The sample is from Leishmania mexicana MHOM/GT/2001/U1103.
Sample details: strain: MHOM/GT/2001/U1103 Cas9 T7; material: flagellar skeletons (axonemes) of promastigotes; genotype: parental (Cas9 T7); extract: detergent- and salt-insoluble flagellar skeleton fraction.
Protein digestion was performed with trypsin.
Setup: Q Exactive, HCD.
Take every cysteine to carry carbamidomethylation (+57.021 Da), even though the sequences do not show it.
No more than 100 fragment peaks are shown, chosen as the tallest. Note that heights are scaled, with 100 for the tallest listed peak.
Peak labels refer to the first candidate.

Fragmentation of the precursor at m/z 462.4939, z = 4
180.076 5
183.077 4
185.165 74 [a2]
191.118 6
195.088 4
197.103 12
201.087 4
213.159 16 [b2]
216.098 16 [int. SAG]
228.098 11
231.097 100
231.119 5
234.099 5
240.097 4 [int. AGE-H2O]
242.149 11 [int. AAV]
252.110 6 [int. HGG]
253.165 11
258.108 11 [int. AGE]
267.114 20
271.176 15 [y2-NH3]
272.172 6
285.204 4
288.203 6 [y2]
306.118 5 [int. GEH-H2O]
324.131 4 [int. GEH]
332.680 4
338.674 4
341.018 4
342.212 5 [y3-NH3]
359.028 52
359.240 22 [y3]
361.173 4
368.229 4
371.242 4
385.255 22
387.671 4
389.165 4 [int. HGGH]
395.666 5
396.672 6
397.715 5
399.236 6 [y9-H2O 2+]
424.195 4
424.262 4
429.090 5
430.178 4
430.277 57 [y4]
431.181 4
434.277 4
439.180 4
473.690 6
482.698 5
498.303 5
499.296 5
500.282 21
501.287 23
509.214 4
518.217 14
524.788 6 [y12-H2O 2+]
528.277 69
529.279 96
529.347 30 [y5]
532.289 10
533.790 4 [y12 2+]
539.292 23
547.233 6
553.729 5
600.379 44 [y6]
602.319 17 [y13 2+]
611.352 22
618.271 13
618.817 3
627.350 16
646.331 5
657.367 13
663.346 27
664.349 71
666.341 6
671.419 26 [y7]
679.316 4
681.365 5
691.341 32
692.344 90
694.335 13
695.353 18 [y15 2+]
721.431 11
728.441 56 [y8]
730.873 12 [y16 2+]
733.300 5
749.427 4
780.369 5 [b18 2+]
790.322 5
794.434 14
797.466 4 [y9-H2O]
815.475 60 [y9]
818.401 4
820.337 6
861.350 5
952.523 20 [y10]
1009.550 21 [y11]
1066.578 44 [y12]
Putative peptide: IVSSAGEHGGHSGAAVAALR
Certainty: 99%
Modified residues: none | Calculated mass: 1845.9446 Da | Precursor error: +1.0 ppm | Matched intensity: 38% | Bond coverage: 15 of 19 | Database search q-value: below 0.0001 | Observed mass: 1845.946 Da